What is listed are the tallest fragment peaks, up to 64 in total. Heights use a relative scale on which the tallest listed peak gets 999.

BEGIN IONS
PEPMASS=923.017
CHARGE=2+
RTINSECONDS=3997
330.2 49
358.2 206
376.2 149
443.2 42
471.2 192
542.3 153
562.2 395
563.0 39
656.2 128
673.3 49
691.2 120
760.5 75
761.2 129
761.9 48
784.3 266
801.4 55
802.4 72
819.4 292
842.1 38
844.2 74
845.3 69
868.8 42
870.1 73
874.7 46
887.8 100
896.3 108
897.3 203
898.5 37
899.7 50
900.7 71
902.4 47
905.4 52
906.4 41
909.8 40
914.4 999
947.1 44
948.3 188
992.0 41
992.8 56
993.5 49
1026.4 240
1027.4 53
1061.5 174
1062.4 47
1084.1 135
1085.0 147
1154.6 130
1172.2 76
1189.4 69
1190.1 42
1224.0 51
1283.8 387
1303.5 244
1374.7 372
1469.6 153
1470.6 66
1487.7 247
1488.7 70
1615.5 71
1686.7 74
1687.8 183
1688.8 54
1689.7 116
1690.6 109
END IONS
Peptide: (tmt)-QIANQLEQEWK(tmt) [99%]
Mods: a TMT 6/10/11-plex tag on the N-terminus and a TMT 6/10/11-plex tag on K11 | Backbone bonds with an ion: 10 of 10 | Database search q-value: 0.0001 | Measured neutral mass: 1844.019 Da | Stretches of unproven order: none
Fragment matches: 330.2 -> a1, 358.2 -> b1, 376.2 -> y1, 443.2 -> a2, 471.2 -> b2, 542.3 -> b3, 562.2 -> y2, 563.0 -> y2 isotope, 656.2 -> b4, 673.3 -> y3-H2O, 691.2 -> y3, 784.3 -> b5, 801.4 -> y4-H2O, 802.4 -> y4-NH3, 819.4 -> y4, 897.3 -> b6, 914.4 -> precursor-H2O^2, 948.3 -> y5, 1026.4 -> b7, 1027.4 -> b7 isotope, 1061.5 -> y6, 1062.4 -> y6 isotope, 1154.6 -> b8, 1189.4 -> y7, 1283.8 -> b9, 1303.5 -> y8, 1374.7 -> y9, 1469.6 -> b10, 1487.7 -> y10, 1488.7 -> y10 isotope

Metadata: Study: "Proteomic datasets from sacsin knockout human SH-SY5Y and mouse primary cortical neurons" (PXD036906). Species of origin: Mus musculus. The study asks how loss of sacsin, the protein mutated in the inherited cerebellar ataxia ARSACS, causes cellular deficits. Sacsin knockout and wild type human SH-SY5Y cells and mouse primary cortical neurons were profiled by proteome, phosphoproteome, kinome and surfaceome analyses. The single run here is a TMT-multiplexed primary neuron proteome search result that combines both genotypes. Enzymatic digestion was performed using trypsin. Precursors were fragmented using CID. MS2 resolution: low (0.5 m/z tolerance).